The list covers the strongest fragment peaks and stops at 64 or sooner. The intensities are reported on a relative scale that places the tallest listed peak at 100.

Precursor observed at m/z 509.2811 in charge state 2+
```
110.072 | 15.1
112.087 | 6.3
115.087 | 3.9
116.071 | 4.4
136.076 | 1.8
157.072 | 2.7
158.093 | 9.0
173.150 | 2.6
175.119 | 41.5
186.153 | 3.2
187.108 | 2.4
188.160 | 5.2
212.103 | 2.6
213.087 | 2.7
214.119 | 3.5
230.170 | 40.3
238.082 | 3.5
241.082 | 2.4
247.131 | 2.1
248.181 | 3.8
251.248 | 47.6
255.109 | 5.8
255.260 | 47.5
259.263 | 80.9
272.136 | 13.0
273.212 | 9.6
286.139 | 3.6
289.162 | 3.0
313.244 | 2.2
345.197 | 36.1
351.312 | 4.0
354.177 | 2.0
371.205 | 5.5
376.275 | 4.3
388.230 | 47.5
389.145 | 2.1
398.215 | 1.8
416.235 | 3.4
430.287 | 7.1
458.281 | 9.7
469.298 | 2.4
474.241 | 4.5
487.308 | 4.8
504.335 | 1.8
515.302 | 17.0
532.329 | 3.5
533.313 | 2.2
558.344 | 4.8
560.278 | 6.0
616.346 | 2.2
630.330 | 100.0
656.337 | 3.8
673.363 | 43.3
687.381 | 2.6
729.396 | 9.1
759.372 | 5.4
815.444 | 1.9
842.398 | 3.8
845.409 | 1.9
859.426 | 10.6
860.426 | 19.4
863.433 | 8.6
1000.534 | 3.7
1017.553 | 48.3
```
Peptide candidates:
- (tmt)-DIGDVNR (confidence 0.99)
Modified residues: a TMT 6/10/11-plex tag on the N-terminus; Calculated monoisotopic mass: 1016.5454 Da; Intensity explained: 57%; Bonds covered: 6 of 6; Protein's organism: Pisum sativum
Peak annotations:
112.087 immonium R-NH3
158.093 y1-NH3
175.119 y1
214.119 internal VN
230.170 whole tag
272.136 y2-NH3
286.139 internal IGD
289.162 y2
345.197 b1
371.205 y3-NH3
388.230 y3
430.287 a2
458.281 b2
487.308 a3
515.302 b3
560.278 y5
630.330 b4
656.337 y6-NH3
673.363 y6
729.396 b5
1017.553 precursor

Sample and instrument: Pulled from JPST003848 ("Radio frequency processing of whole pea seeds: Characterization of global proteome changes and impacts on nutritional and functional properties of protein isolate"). The sample originates from Lathyrus oleraceus subsp. oleraceus. The peptides come from proteins digested with trypsin. Mass spectrometer: Q Exactive.